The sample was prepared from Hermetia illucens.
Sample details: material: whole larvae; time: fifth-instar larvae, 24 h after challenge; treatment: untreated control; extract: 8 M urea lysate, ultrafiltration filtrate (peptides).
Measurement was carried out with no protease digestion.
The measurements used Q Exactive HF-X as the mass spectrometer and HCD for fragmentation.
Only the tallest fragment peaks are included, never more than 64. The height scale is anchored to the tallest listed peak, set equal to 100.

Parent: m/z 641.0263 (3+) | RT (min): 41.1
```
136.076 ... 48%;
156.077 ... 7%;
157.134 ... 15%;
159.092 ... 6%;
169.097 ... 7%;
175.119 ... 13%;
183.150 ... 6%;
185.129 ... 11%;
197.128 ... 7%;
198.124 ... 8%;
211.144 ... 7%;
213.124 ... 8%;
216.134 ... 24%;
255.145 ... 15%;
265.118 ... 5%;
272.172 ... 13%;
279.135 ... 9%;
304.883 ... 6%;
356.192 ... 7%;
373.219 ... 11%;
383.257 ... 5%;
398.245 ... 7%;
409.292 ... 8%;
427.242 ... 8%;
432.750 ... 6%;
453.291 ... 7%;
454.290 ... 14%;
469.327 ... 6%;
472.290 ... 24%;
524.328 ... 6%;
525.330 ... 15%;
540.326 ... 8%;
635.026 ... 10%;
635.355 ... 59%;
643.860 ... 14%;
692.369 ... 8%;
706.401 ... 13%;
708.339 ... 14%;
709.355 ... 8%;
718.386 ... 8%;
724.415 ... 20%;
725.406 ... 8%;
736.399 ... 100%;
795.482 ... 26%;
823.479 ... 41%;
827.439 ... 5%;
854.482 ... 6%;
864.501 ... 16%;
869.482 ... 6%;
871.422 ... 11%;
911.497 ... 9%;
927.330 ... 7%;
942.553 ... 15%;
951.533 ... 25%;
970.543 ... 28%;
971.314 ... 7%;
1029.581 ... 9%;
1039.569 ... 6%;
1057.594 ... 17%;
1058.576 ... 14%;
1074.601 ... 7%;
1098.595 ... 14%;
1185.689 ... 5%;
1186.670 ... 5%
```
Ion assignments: y6 at 736.399, y5 at 635.355, Imm-Y at 136.076, b8 at 823.479, b9 at 970.543, a8 at 795.482, y8 at 951.533, y4 at 472.290, int(SK) at 216.134, b7 at 724.415, b10 at 1057.594, y7 at 864.501, y2-NH3 at 255.145, a9 at 942.553, b12^2 at 643.860, y9 at 1098.595, y1 at 175.119, y2 at 272.172, b7-H2O at 706.401, y3 at 373.219, prec-H2O^3 at 635.026, y16^2 at 911.497, a10 at 1029.581, b4 at 427.242, b5 at 540.326, b13^2 at 725.406, y6-H2O at 718.386, int(SK-H2O) at 198.124, int(IP) at 211.144, y3-NH3 at 356.192, y7^2 at 432.750, int(IP-CO) at 183.150, y15^2 at 854.482, b10-H2O at 1039.569, b11 at 1185.689, int(TY) at 265.118
Matches:
1) VNGRIPSVFSKTYVTPR (confident)
Modified residues: none
Formula: C87H141N25O24
Theoretical neutral mass: 1920.0581 Da
Precursor error: -0.6 ppm
Intensity explained: 73%
Cleavages seen: 14 of 16
From protein: Small ribosomal subunit protein uS4 (HERILL_LOCUS5099, A0A7R8UK63)
Organism: Hermetia illucens
Measured neutral mass: 1920.057 Da